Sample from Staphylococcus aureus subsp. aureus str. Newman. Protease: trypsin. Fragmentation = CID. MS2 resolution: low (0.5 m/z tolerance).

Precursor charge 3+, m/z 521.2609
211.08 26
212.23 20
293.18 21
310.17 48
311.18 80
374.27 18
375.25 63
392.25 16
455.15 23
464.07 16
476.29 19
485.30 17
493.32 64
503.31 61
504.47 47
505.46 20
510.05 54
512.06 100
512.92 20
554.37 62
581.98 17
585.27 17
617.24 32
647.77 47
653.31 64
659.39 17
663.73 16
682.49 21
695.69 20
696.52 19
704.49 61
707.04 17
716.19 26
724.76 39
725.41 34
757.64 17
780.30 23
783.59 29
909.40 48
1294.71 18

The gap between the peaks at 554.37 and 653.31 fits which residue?
A gap of 98.94 fits valine (V), residue mass 99.07.

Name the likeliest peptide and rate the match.
1) IMDAADYEVSQAIK(+8) [99%]

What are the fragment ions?
455.15 (b8++), 554.37 (y5), 617.24 (b6), 647.77 (b12++), 653.31 (y6), 659.39 (y12++), 704.49 (b13++), 724.76 (y13++), 780.30 (b7), 909.40 (b8)

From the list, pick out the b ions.
b6, b7, b8, b12 and b13.

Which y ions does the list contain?
y5, y6, y12 and y13.